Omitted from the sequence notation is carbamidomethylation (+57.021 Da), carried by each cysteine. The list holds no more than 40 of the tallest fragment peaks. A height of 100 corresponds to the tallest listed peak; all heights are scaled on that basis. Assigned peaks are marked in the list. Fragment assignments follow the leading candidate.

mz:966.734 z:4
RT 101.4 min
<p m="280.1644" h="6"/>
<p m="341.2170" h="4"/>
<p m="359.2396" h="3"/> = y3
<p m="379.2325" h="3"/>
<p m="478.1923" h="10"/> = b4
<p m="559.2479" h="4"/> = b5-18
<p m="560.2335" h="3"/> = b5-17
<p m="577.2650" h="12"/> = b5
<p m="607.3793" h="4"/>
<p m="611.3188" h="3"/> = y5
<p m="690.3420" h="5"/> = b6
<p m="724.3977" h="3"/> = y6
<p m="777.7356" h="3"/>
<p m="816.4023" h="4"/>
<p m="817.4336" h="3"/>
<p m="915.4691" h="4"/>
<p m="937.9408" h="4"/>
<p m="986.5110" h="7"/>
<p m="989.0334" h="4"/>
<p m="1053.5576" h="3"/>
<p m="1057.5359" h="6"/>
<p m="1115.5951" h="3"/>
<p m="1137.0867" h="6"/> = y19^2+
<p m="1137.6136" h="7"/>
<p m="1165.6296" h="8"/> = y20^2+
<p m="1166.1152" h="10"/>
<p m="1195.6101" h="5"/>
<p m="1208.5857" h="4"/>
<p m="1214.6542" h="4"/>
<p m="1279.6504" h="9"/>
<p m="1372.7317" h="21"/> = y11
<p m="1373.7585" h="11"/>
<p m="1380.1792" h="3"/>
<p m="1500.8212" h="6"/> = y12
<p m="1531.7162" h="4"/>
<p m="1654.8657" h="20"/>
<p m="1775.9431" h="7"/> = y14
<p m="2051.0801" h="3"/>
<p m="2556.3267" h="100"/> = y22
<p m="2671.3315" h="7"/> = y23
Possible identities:
1. NTFDVIITDSSDPEGPAESLFQKPYFQLLHDALR: strong
Molecular formula: C175H263N43O56; Bonds covered: 13 of 33; Protein match: PABS domain-containing protein (SMACR_06606, A0A8S8ZQ55); Position in protein: 158-191; Organism: Sordaria macrospora; Measured neutral mass: 3862.907 Da; Residues the ladder does not order: N1-D4, I7-S11, P13-E14, P16-L20, F21-Q22, P24-L28, H30-D31, A32-R34
Probably mixed in: IISVTVTAGTTNVCSVPIPVTVPATATGVAAVDALGSEPK (4+, m/z 966.77): y8 816.4023, y9 915.4691, y10 986.5110, y18 1654.8657, y22 2051.0801

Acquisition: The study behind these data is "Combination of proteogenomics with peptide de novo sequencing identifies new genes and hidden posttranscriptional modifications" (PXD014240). Organism of origin: Sordaria macrospora. Experimental condition: strain: R19027 (wild type); genotype: wild type; genome: PRJNA391581; material: mycelium; time: 7 days; medium: BMM liquid medium; method: trypsin digestion, pH 8. Digestion was done with trypsin.